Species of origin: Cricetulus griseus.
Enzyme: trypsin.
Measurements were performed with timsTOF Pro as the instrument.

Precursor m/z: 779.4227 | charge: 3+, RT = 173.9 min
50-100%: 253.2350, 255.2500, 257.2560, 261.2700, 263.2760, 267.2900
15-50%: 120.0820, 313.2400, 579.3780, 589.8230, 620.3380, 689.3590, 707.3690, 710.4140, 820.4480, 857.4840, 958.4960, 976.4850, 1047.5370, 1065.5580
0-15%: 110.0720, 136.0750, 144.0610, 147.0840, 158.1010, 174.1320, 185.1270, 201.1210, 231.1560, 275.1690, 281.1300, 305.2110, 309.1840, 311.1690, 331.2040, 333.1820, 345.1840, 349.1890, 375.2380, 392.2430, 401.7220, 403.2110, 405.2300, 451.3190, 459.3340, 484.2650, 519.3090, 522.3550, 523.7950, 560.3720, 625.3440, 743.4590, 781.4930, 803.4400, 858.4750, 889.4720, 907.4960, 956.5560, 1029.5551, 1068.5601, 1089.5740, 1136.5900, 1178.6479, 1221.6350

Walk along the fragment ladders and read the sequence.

The precursor m/z of 779.4227 at charge 3+ translates to a neutral mass of 2335.246 Da.

y-ion series, C-terminus onward, starting at 19.018 (water plus a proton):
y1 451.3190: +432.3012 = K(+304.21)
y2 522.3550: +71.0360 = A
y3 579.3780: +57.0230 = G
y4 710.4140: +131.0360 = M
y5 857.4840: +147.0700 = F
y6 956.5560: +99.0720 = V
Last y -> MH+ (whole peptide): 1379.70 = a gap that this step does not resolve

From the N-terminus, the b series, with one proton (1.007) as its origin:
b1 392.2430: +391.2357 = S with the terminal +304.21
b3 620.3380: +228.0950 = a gap that may be D + L/I, or E + V, or M + P, or N + N (this step gives no order)
b4 707.3690: +87.0310 = S
b5 820.4480: +113.0790 = L/I
b6 907.4960: +87.0480 = S
b8 1065.5580: +158.0620 = a gap that may be A + S, or G + T (this step gives no order)
b9 1178.6479: +113.0899 = L/I

The complement of y 956.5560 lies 202.06 from b 1178.6479: a gap that may be D + S (this step gives no order)

Result: [TMTpro]-S{228.0950}SLS{158.0620}L{202.06}VFMGAK[TMTpro], incomplete where a mass is shown. Mass does not tell L from I, so L stands for either.

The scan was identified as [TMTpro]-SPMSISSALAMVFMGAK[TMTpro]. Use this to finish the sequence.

- PM: calculated 228.093, observed 228.0950
- SA: calculated 158.069, observed 158.0620
- AM: calculated 202.078, observed 202.06
Peptide mass: 2335.260 Da (calculated).

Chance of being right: 0.99
Peak annotations: immonium F = 120.0820, whole tag = 305.2110, b1 = 392.2430, y1 = 451.3190, y2 = 522.3550, y3 = 579.3780, b3 = 620.3380, b4-H2O = 689.3590, b4 = 707.3690, y4 = 710.4140, b5 = 820.4480, y5 = 857.4840, b6-H2O = 889.4720, b6 = 907.4960, y6 = 956.5560, b8-H2O = 1047.5370, b8 = 1065.5580, b9 = 1178.6479